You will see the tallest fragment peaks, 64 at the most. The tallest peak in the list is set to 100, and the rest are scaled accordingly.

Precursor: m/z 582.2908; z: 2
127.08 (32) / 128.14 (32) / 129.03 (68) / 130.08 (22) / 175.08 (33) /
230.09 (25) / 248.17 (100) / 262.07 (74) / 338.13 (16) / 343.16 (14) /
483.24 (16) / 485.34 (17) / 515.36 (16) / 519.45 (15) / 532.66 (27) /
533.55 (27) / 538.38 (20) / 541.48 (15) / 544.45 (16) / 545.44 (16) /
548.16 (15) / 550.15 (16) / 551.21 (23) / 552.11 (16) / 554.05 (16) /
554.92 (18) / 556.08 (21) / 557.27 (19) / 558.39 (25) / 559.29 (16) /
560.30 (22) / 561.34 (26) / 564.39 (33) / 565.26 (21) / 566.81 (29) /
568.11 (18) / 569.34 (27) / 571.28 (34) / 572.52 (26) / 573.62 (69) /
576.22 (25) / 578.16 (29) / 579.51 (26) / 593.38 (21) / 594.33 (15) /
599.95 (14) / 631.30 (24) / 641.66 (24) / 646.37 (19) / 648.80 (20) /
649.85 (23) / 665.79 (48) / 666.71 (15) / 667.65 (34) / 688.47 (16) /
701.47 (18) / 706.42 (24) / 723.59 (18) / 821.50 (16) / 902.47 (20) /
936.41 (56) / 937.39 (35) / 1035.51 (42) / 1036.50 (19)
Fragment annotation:
175.08	y1
262.07	y2
593.38	y5
706.42	y6
821.50	y7
936.41	y8
1035.51	y9
343.16	b3
571.28	b5
902.47	b8
576.22	y5-NH3
573.62	precursor-H2O++
937.39	y8 iso1
1036.50	y9 iso1
ID: KVDDIICDSR - 99%
Modifications: none
Matched intensity: 29%
Bond coverage: 7 of 9
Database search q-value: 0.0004
Protein's organism: Mus musculus
Order not shown by the fragments: I6-D8

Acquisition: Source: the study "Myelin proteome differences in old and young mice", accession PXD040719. In terms of species, the sample is from Mus musculus. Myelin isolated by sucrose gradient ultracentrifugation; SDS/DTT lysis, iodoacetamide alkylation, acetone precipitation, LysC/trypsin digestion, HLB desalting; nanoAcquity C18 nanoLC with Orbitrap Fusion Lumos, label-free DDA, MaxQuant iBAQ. The sample: strain: C57BL/6J; material: sciatic nerve myelin fraction (pooled nerves); extract: myelin isolated by sucrose gradient ultracentrifugation. Digestion: trypsin. Acquired on Orbitrap Fusion Lumos with HCD. Fragments were measured at unit resolution, so match them within 0.5 m/z.